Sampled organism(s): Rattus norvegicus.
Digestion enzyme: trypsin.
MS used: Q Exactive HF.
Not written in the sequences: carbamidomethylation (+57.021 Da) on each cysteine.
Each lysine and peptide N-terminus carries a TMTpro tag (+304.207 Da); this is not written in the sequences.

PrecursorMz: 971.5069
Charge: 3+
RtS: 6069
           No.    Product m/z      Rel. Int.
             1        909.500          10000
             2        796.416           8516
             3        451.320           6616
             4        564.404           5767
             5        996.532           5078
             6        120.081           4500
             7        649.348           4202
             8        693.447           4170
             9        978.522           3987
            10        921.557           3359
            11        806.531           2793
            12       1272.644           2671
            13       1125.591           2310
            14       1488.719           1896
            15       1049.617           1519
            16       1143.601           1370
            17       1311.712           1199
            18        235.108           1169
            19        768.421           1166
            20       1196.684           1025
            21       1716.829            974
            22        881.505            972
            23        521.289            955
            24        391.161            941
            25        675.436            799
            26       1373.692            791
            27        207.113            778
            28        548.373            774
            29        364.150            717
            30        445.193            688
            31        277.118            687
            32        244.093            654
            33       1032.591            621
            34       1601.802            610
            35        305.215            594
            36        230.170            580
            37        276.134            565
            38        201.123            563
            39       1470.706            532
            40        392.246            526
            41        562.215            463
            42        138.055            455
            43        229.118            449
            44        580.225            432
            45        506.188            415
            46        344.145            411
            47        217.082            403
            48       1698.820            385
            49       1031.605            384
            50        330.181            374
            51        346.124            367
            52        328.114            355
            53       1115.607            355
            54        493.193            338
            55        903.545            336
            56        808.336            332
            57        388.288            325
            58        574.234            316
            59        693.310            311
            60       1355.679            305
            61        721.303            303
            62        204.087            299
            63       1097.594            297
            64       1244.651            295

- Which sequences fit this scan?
  SEQFISFETDLDFQDLELK (99%)

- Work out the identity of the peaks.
  451.320: y1 +K, 564.404: y2 +L, 693.447: y3 +E, 806.531: y4 +L, 921.557: y5 +D, 1049.617: y6 +Q, 1196.684: y7 +F, 1311.712: y8 +D, 392.246: b1 +S, 521.289: b2 +E, 649.348: b3 +Q, 796.416: b4 +F, 909.500: b5 +I, 996.532: b6 +S, 1143.601: b7 +F, 1272.644: b8 +E, 1373.692: b9 +T, 1488.719: b10 +D, 1601.802: b11 +L, 1716.829: b12 +D, 675.436: y3-18, 903.545: y5-18, 1031.605: y6-18, 1032.591: y6-17, 978.522: b6-18, 1125.591: b7-18, 1355.679: b9-18, 1470.706: b10-18, 1698.820: b12-18, 768.421: a4, 881.505: a5, 1115.607: a7, 1244.651: a8, 201.123: internal IS, 207.113: internal SF-28, 217.082: internal TD, 229.118: internal DL, 235.108: internal SF, 244.093: internal QD, 276.134: internal QF, 277.118: internal FE, 328.114: internal ETD-18, 344.145: internal DLD, 346.124: internal ETD, 364.150: internal SFE, 391.161: internal DFQ, 445.193: internal TDLD, 493.193: internal FETD, 506.188: internal DFQD, 120.081: Imm-F, 305.215: whole tag